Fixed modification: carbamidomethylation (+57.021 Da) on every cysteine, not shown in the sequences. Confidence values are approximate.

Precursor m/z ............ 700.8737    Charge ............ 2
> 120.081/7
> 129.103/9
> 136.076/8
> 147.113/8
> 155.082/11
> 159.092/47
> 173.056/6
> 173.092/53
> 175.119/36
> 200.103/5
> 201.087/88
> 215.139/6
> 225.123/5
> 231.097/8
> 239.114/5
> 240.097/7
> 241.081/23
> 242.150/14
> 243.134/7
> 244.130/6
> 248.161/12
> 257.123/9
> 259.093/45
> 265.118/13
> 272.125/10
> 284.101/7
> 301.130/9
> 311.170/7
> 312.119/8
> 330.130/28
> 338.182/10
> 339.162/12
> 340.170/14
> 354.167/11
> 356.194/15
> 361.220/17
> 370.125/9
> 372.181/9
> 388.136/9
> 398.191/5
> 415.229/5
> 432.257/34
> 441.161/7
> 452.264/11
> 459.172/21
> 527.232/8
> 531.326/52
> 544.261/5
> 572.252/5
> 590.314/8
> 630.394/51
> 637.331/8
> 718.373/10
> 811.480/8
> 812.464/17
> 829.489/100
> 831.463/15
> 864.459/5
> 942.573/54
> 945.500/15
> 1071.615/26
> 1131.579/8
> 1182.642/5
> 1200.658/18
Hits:
1. AEEELQAVVASVR: near certain
Monoisotopic mass: 1399.7307 Da
Cleavages seen: 9 of 12
Observed mass: 1399.733 Da
Ions assigned:
- y8, 829.489
- b2, 201.087
- y9, 942.573
- a2, 173.092
- y5, 531.326
- y6, 630.394
- internal-EE, 259.093
- y1, 175.119
- y4, 432.257
- b3, 330.130
- y10, 1071.615
- internal-EE-H2O, 241.081
- b4, 459.172
- y11, 1200.658
- y3, 361.220
- y8-NH3, 812.464
- internal-LQ, 242.150
- internal-EEE, 388.136
- internal-EEE-H2O, 370.125
- b3-H2O, 312.119
- internal-EE-CO, 231.097
- y8-H2O, 811.480
- b4-H2O, 441.161
- internal-EL, 243.134
- internal-EL-CO, 215.139
- a5, 544.261
- internal-QA, 200.103
- b5, 572.252
- y4-NH3, 415.229
- y11-H2O, 1182.642
- internal-EL-H2O, 225.123

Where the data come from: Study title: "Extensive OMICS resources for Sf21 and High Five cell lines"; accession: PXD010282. Species listed for the study: Spodoptera frugiperda and Trichoplusia ni. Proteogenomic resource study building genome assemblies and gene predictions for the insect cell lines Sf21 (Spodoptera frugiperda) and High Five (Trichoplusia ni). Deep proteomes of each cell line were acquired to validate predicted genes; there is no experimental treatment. Sample details: strain: Sf21; material: cells; extract: tryptic peptides, high pH reversed-phase prefractionated; method: MaxQuant Andromeda peak list, HCD FTMS. Cleavage enzyme: trypsin. Multiply charged fragments may be listed at their singly charged m/z, since the data were charge-deconvoluted.